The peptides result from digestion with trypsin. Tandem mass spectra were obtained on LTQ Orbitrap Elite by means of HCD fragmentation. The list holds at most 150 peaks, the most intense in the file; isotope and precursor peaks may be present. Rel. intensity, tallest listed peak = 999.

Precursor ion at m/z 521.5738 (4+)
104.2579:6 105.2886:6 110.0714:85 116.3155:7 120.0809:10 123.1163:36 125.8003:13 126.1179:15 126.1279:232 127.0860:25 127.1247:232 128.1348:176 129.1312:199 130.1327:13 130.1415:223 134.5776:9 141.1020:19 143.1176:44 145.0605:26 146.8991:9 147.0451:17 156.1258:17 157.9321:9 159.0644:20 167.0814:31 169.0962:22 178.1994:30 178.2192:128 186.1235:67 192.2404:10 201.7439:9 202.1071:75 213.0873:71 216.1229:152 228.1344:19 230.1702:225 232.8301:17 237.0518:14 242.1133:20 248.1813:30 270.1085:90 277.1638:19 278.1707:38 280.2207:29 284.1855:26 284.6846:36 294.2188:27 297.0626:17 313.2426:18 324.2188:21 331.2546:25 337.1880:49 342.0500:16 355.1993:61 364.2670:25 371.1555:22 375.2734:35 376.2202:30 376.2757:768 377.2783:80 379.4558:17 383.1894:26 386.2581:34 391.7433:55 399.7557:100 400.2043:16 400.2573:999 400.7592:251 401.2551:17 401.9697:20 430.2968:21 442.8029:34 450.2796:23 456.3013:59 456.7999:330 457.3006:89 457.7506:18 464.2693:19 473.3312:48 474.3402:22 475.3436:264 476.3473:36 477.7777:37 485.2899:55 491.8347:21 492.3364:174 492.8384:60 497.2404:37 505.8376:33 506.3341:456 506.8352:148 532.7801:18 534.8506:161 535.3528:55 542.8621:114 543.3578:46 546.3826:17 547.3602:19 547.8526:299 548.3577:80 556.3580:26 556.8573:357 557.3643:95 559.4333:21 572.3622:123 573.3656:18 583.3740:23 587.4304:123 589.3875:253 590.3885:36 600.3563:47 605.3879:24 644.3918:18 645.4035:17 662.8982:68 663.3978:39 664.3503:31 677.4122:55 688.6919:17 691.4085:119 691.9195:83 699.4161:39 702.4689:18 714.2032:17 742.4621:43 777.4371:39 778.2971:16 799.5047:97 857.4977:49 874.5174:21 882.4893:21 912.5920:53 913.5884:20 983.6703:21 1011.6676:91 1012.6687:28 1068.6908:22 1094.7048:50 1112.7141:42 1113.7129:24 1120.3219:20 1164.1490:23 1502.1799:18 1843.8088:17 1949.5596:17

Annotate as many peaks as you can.
376.2757  y1 +K[+229.1629]
475.3436  y2 +V
589.3875  y3 +N
702.4689  y4 +L
874.5174  y6 +N[+0.9840]G
587.4304  b1 +[+229.1629]-K[+229.1629]
294.2188  b1^2
799.5047  b3 +PD
400.2573  b3^2
912.5920  b4 +I
456.7999  b4^2
1011.6676  b5 +V
506.3341  b5^2
1112.7141  b6 +T
556.8573  b6^2
605.3879  b7^2 +P
662.8982  b8^2 +N[+0.9840]
691.4085  b9^2 +G
572.3622  y3-NH3
742.4621  y5-NH3
857.4977  y6-NH3
477.7777  y7-NH3^2
391.7433  b3-NH3^2
1094.7048  b6-H2O
547.8526  b6-H2O^2
559.4333  a1
983.6703  a5
213.0873  int PD
228.1344  int LN
270.1085  int PN[+0.9840]G
371.1555  int TPN[+0.9840]G
230.1702  cleaved tag
126.1179  reporter
126.1279  reporter
127.1247  reporter
128.1348  reporter
129.1312  reporter
130.1327  reporter
130.1415  reporter
377.2783  y1 M+1
400.7592  b3^2 M+1
457.3006  b4^2 M+1
476.3473  y2 M+1
506.8352  b5^2 M+1
548.3577  b6-H2O^2 M+1
557.3643  b6^2 M+1
573.3656  y3-NH3 M+1
590.3885  y3 M+1
663.3978  b8^2 M+1
913.5884  b4 M+1
1012.6687  b5 M+1
1113.7129  b6 M+1

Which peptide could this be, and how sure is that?
[+229.1629]-K[+229.1629]PDIVTPN[+0.9840]GLNVK[+229.1629], probability 0.98

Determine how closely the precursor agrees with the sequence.
Expected m/z 521.5737; deviation +0.2 ppm.

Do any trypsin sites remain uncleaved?
Zero.